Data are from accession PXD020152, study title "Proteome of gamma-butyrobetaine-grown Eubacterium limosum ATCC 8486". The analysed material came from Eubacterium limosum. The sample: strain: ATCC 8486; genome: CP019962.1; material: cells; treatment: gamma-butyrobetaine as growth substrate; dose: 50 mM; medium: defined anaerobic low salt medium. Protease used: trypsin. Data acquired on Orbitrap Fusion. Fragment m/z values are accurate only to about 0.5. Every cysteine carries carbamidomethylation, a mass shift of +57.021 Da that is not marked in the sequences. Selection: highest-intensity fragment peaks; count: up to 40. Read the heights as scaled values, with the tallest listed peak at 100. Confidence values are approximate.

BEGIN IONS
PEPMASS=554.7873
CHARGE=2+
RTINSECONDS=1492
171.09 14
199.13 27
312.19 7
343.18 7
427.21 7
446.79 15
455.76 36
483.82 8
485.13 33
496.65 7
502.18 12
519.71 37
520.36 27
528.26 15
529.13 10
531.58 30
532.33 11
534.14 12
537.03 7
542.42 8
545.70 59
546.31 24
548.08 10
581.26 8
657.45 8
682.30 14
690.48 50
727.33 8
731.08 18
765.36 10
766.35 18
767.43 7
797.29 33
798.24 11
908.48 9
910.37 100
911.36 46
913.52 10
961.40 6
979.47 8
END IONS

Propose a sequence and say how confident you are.
* VVLDTENYR (very strong, 99%)

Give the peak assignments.
581.26 y4 | 682.30 y5 | 797.29 y6 | 910.37 y7 | 455.76 y7^2 | 199.13 b2 | 312.19 b3 | 427.21 b4 | 528.26 b5 | 657.45 b6 | 446.79 y7-H2O^2 | 171.09 a2 | 545.70 parent-H2O^2 | 798.24 y6 iso1 | 911.36 y7 iso1

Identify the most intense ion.
m/z 910.37 is due to y7, that is, the last 7 residues (LDTENYR), charge 1+.